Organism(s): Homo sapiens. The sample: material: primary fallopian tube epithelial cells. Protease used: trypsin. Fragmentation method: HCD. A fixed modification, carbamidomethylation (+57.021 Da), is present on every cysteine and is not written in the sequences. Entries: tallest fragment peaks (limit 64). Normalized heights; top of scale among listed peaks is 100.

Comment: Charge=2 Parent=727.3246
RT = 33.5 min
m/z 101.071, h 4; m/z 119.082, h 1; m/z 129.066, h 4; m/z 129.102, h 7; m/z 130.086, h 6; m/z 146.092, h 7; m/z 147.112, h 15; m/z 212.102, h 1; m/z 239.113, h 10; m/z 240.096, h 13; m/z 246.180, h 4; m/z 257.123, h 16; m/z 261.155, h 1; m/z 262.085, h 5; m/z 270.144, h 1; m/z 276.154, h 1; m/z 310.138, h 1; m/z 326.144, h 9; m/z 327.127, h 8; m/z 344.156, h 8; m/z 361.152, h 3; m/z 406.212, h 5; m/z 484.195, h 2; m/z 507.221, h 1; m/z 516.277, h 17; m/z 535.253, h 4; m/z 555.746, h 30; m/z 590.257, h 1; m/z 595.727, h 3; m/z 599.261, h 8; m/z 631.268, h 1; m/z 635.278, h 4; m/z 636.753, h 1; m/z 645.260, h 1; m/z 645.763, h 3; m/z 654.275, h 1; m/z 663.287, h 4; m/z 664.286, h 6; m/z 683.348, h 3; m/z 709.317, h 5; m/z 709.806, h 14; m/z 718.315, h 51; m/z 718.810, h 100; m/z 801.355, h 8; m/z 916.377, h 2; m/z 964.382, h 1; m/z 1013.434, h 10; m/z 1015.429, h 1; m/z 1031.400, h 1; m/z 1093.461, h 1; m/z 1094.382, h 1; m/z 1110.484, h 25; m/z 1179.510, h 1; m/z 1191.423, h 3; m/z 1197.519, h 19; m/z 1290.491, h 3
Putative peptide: QQSPPDHEECVK (0.99)
Modified residues: only the fixed ones
Molecular formula: C59H92N18O23S
Calculated monoisotopic mass: 1452.6303 Da
Precursor mass error: +3.0 ppm
Explained intensity: 83%
Cleavages seen: 10 of 11
Taxon: Homo sapiens
Peak annotations:
m/z 101.071, h 4, ann a1; m/z 119.082, h 1, ann ?; m/z 129.066, h 4, ann ?; m/z 129.102, h 7, ann y1-H2O; m/z 130.086, h 6, ann y1-NH3; m/z 146.092, h 7, ann ?; m/z 147.112, h 15, ann y1; m/z 212.102, h 1, ann ?; m/z 239.113, h 10, ann b2-H2O; m/z 240.096, h 13, ann b2-NH3; m/z 246.180, h 4, ann y2; m/z 257.123, h 16, ann b2; m/z 261.155, h 1, ann ?; m/z 262.085, h 5, ann ?; m/z 270.144, h 1, ann ?; m/z 276.154, h 1, ann ?; m/z 310.138, h 1, ann int(PPD); m/z 326.144, h 9, ann b3-H2O; m/z 327.127, h 8, ann b3-NH3; m/z 344.156, h 8, ann b3; m/z 361.152, h 3, ann ?; m/z 406.212, h 5, ann y3; m/z 484.195, h 2, ann ?; m/z 507.221, h 1, ann y8++; m/z 516.277, h 17, ann ?; m/z 535.253, h 4, ann y4; m/z 555.746, h 30, ann y9++; m/z 590.257, h 1, ann y10-H2O++; m/z 595.727, h 3, ann b10-H2O++; m/z 599.261, h 8, ann y10++; m/z 631.268, h 1, ann ?; m/z 635.278, h 4, ann b6-H2O; m/z 636.753, h 1, ann ?; m/z 645.260, h 1, ann b11-H2O++; m/z 645.763, h 3, ann b11-NH3++; m/z 654.275, h 1, ann b11++; m/z 663.287, h 4, ann y11++; m/z 664.286, h 6, ann ?; m/z 683.348, h 3, ann ?; m/z 709.317, h 5, ann ?; m/z 709.806, h 14, ann ?; m/z 718.315, h 51, ann parent-H2O++; m/z 718.810, h 100, ann parent-NH3++; m/z 801.355, h 8, ann y6; m/z 916.377, h 2, ann y7; m/z 964.382, h 1, ann ?; m/z 1013.434, h 10, ann y8; m/z 1015.429, h 1, ann ?; m/z 1031.400, h 1, ann b9-NH3; m/z 1093.461, h 1, ann y9-NH3; m/z 1094.382, h 1, ann ?; m/z 1110.484, h 25, ann y9; m/z 1179.510, h 1, ann y10-H2O; m/z 1191.423, h 3, ann b10-NH3; m/z 1197.519, h 19, ann y10; m/z 1290.491, h 3, ann b11-NH3